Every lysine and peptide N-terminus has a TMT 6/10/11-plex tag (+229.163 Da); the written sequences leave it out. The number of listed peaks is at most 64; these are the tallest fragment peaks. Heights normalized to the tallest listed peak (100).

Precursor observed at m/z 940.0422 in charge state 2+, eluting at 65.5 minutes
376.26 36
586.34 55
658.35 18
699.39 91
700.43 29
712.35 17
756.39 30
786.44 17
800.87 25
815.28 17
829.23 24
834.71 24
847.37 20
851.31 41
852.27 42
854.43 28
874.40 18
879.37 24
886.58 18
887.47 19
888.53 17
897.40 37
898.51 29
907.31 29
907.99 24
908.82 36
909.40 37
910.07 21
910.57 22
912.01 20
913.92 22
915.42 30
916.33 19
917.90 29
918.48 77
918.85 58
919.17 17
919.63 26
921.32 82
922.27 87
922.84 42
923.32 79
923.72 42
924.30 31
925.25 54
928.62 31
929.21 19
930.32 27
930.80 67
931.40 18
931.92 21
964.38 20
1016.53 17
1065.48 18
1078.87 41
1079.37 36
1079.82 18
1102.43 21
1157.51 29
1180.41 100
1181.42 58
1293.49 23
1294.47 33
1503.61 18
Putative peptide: TYVEEITDLPIK
How sure: 0.99
Runners-up: none in contention
Calculated mass: 1878.0756 Da; Precursor error: -3.0 ppm; Explained intensity: 29%; Cleavages seen: 7 of 11; Protein: 26S proteasome non-ATPase regulatory subunit 12 (PSMD12, O00232); Position in protein: 110-121; Organism: Homo sapiens; Peptide ends: one end was not made by the enzyme; Order not shown by the fragments: T1-E4, P10-I11
Fragment assignments: [(1180.41, "b8"), (699.39, "y4"), (930.80, "parent-H2O^2"), (1181.42, "b8+i"), (586.34, "y3"), (851.31, "b5"), (376.26, "y1"), (915.42, "y6"), (1157.51, "y8"), (700.43, "y4+i"), (1293.49, "b9"), (964.38, "b6"), (916.33, "y6+i"), (1065.48, "b7"), (1503.61, "b11")]

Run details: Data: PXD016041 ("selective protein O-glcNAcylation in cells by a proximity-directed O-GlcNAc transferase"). The specimen is from Homo sapiens. Enzyme: trypsin. Fragmentation was carried out by CID, with LTQ Orbitrap as the instrument. Expect fragment mass errors of up to 0.5 m/z.